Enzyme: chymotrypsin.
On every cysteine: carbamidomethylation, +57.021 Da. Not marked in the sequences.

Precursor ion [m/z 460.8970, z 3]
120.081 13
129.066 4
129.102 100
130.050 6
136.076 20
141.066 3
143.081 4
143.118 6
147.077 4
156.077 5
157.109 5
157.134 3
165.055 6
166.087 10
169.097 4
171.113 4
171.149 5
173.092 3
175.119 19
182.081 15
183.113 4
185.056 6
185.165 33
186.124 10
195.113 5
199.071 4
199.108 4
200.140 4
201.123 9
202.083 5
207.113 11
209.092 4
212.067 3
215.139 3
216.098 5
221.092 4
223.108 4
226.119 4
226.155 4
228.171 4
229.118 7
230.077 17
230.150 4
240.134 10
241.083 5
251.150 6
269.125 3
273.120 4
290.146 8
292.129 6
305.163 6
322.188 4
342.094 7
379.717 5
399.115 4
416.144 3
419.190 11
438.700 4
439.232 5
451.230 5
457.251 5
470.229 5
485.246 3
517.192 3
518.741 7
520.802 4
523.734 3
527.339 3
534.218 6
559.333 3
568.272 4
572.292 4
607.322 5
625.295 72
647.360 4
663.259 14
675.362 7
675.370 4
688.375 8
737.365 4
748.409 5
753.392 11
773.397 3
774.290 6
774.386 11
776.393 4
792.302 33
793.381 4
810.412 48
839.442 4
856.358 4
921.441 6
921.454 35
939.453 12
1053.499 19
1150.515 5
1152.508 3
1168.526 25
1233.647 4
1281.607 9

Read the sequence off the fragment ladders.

Charge 3+ and m/z 460.8970 put the neutral mass of the precursor at 1379.669 Da.

The y series goes from the C-terminus, and its starting value is water plus a proton (19.018):
y1 182.081: +163.063 = Y
y3 439.232: +257.151 = a gap that fits E + K, or R + T (order open)
y4 568.272: +129.040 = E
y5 625.295: +57.023 = G
y6 753.392: +128.097 = K
y7 810.412: +57.020 = G
y8 939.453: +129.041 = E
y9 1053.499: +114.046 = N
y10 1168.526: +115.027 = D
y11 1281.607: +113.081 = L/I
What is left from the last y ion to MH+: 99.07 = V

Reading, N- to C-terminus: VLDNEGKGE[gap 257.151]Y (unresolved stretches are given as masses). Any L could be I.

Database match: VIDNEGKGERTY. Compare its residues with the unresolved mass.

Gap 257.151 -> RT (257.149)
The whole peptide comes to 1379.668 Da, against 1379.669 measured.

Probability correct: 99%
Peak assignments: imm. Y 136.076 | y1 182.081 | a2 185.165 | int(DNEG) 416.144 | y3 439.232 | y8++ 470.229 | y9-NH3++ 518.741 | y4 568.272 | y5 625.295 | y6 753.392 | y7-NH3 793.381 | y7 810.412 | y8-H2O 921.441 | y8 939.453 | y9 1053.499 | y10-H2O 1150.515 | y10 1168.526 | y11 1281.607